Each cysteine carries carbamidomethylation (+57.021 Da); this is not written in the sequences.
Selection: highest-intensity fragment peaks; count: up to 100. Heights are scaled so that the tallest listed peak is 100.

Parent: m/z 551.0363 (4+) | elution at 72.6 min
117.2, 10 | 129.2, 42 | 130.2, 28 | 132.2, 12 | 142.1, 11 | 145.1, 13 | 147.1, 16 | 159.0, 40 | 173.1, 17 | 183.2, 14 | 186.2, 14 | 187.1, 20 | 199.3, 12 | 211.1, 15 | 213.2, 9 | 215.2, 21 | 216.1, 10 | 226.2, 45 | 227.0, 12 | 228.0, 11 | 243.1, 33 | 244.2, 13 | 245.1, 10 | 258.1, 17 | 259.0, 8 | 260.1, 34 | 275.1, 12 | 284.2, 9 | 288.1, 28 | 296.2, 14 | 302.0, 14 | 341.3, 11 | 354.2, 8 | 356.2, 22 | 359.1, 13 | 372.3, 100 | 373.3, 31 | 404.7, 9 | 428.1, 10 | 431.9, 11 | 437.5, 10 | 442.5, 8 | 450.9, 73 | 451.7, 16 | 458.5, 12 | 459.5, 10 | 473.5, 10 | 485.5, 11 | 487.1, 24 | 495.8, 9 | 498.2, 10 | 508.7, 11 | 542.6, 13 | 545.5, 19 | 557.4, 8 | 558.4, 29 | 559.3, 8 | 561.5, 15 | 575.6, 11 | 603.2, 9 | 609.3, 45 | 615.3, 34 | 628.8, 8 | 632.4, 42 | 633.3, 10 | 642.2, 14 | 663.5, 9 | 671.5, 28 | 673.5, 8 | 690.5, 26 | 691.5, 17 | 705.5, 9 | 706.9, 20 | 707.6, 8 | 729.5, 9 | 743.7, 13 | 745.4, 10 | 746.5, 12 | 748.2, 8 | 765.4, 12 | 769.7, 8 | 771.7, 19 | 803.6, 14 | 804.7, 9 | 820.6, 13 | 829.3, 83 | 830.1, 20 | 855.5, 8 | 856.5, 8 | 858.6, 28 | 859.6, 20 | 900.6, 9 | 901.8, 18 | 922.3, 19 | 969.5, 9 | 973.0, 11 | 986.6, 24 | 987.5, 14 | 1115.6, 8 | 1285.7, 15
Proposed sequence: SGLTWDEANLKEWLADPKK
Certainty: confident
Mods: none
Chemical formula: C100H153N25O31
Bond coverage: 11 of 18
Protein: C-type cytochrome (cycA, A0A1S1P5L5)
Measured neutral mass: 2200.116 Da
Residues whose order the peaks leave open: S1-G2, A8-K11, E12-L14, A15-D16
Assigned peaks: y_3 372.3; y_14(2+) 829.3; y_1-18 129.2; a_6 632.4; immonium W 159.0; y_15(3+) 615.3; y_3 isotope 373.3; y_5 558.4; y_6 or y_11(2+) 671.5; y_8 986.6; y_12(2+) 706.9; y_15(2+) 922.3; y_13(2+) 771.7; b_5 545.5; b_3 258.1; y_1 147.1; y_8 isotope 987.5; b_4 359.1; b_2 145.1; y_2 275.1; b_4-18 341.3; a_2 117.2; y_8-17 969.5; y_5 isotope 559.3; y_3-18 354.2

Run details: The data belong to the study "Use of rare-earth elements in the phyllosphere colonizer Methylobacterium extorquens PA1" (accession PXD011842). Sample origin: Methylorubrum extorquens PA1. Protein cleavage by trypsin. Fragmentation: HCD; instrument: Orbitrap Fusion. Fragment masses are of low resolution, good to about 0.5 m/z.